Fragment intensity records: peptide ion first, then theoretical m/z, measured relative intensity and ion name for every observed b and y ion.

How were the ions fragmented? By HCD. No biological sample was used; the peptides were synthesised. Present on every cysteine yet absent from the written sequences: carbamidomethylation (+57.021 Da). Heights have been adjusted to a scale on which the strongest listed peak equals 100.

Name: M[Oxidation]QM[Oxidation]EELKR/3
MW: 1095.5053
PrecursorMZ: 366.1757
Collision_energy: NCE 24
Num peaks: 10
175.119 94 y(1)
208.653 100 y(3)²⁺
273.174 15 y(4)²⁺
303.214 36 y(2)
337.695 30 y(5)²⁺
411.213 75 y(6)²⁺
416.298 29 y(3)
475.242 13 y(7)²⁺
545.341 14 y(4)
674.383 18 y(5)

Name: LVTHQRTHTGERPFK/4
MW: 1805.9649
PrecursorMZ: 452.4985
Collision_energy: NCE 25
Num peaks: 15
147.113 2 y(1)
213.160 8 b(2)
314.207 1 b(3)
410.223 1 y(10)³⁺
417.727 1 y(7)²⁺
498.596 11 y(12)³⁺
532.278 100 y(13)³⁺
554.294 3 b(14)³⁺
565.301 29 y(14)³⁺
566.305 4 b(10)²⁺
614.831 1 y(10)²⁺
678.860 5 y(11)²⁺
733.399 1 y(6)
747.390 2 y(12)²⁺
834.447 1 y(7)

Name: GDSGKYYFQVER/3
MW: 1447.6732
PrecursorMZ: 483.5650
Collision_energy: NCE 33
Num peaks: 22
173.056 31 b(2)
175.119 46 y(1)
202.119 2 y(3)²⁺
260.088 3 b(3)
266.148 1 y(4)²⁺
304.162 38 y(2)
317.109 1 b(4)
339.682 2 y(5)²⁺
403.230 100 y(3)
445.204 7 b(5)
459.703 1 b(8)²⁺
531.289 95 y(4)
566.793 8 y(8)²⁺
595.304 7 y(9)²⁺
608.267 18 b(6)
638.820 16 y(10)²⁺
678.357 50 y(5)
771.331 28 b(7)
841.420 39 y(6)
918.399 5 b(8)
1004.484 41 y(7)
1132.579 1 y(8)

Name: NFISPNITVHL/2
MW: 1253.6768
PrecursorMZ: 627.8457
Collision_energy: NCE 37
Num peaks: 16
132.102 1 y(1)
262.119 77 b(2)
269.161 100 y(2)
368.229 21 y(3)
375.203 42 b(3)
397.232 11 y(7)²⁺
440.748 2 y(8)²⁺
462.235 2 b(4)
469.277 26 y(4)
559.287 1 b(5)
582.361 8 y(5)
673.330 1 b(6)
696.404 7 y(6)
793.457 23 y(7)
880.489 25 y(8)
993.573 10 y(9)

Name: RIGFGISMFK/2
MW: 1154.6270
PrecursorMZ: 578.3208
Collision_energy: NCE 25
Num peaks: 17
147.113 64 y(1)
294.181 57 y(2)
366.214 7 b(7)²⁺
425.222 12 y(3)
431.734 3 b(8)²⁺
443.728 6 y(8)²⁺
474.282 2 b(4)
505.268 3 b(9)²⁺
512.254 16 y(4)
531.304 2 b(5)
644.388 22 b(6)
682.359 3 y(6)
731.420 40 b(7)
862.460 100 b(8)
886.449 4 y(8)
999.533 5 y(9)
1009.529 74 b(9)

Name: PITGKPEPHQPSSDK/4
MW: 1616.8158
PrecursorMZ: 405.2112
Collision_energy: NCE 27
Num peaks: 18
147.113 18 y(1)
211.144 27 b(2)
267.132 35 y(5)²⁺
312.192 7 b(3)
349.172 16 y(3)
362.529 35 b(10)³⁺
369.213 7 b(4)
374.512 6 y(10)³⁺
436.204 24 y(4)
448.217 36 y(8)²⁺
469.900 53 y(13)³⁺
479.261 42 b(9)²⁺
491.244 12 b(14)³⁺
507.595 25 y(14)³⁺
533.257 100 y(5)
561.265 35 y(10)²⁺
704.347 6 y(13)²⁺
895.427 8 y(8)

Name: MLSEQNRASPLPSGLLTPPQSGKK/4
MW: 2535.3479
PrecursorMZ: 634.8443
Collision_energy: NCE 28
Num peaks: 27
147.113 7 y(1)
183.111 3 y(5)³⁺
332.164 6 b(3)
371.216 54 y(7)²⁺
419.261 3 y(4)
421.740 17 y(8)²⁺
430.208 3 b(7)²⁺
437.254 3 y(13)³⁺
478.282 3 y(9)²⁺
509.243 8 b(9)²⁺
547.320 3 y(5)
557.769 6 b(10)²⁺
614.311 21 b(11)²⁺
644.373 14 y(6)
655.377 26 y(13)²⁺
692.724 6 y(20)³⁺
706.354 5 b(13)²⁺
734.864 34 b(14)²⁺
735.738 21 y(21)³⁺
741.425 100 y(7)
791.406 39 b(15)²⁺
797.421 5 b(23)³⁺
842.473 46 y(8)
847.948 7 b(16)²⁺
955.557 10 y(9)
1017.478 7 b(9)
1227.615 11 b(11)

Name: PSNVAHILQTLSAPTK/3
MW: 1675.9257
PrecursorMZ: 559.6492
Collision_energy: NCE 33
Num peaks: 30
147.113 42 y(1)
185.092 24 b(2)
248.160 6 y(2)
299.135 17 b(3)
303.653 100 b(6)²⁺
345.213 91 y(3)
360.195 57 b(7)²⁺
398.203 15 b(4)
416.250 22 y(4)
416.737 24 b(8)²⁺
469.241 32 b(5)
480.767 21 b(9)²⁺
503.282 65 y(5)
531.291 25 b(10)²⁺
604.854 26 y(11)²⁺
606.299 89 b(6)
616.366 28 y(6)
631.349 10 b(12)²⁺
640.372 16 y(12)²⁺
666.867 9 b(13)²⁺
689.906 8 y(13)²⁺
717.414 59 y(7)
719.383 24 b(7)
746.928 29 y(14)²⁺
790.444 85 y(15)²⁺
832.468 23 b(8)
845.473 51 y(8)
958.557 66 y(9)
1071.641 24 y(10)
1208.700 10 y(11)

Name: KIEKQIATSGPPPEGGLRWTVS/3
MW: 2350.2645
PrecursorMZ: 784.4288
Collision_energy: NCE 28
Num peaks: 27
106.050 3 y(1)
205.118 4 y(2)
371.229 8 b(3)
528.806 11 b(10)²⁺
551.288 11 y(10)²⁺
577.332 24 b(11)²⁺
599.814 72 y(11)²⁺
625.859 11 b(12)²⁺
648.341 100 y(12)²⁺
648.346 100 y(5)
676.852 10 y(13)²⁺
720.367 9 y(14)²⁺
738.906 5 b(14)²⁺
740.466 9 b(6)
811.504 9 b(7)
818.452 7 y(7)
875.473 25 y(8)
912.551 8 b(8)
999.583 7 b(9)
1004.516 13 y(9)
1055.550 7 y(20)²⁺
1056.605 43 b(10)
1074.084 5 b(20)²⁺
1101.569 75 y(10)
1153.658 4 b(11)
1198.621 68 y(11)
1295.674 11 y(12)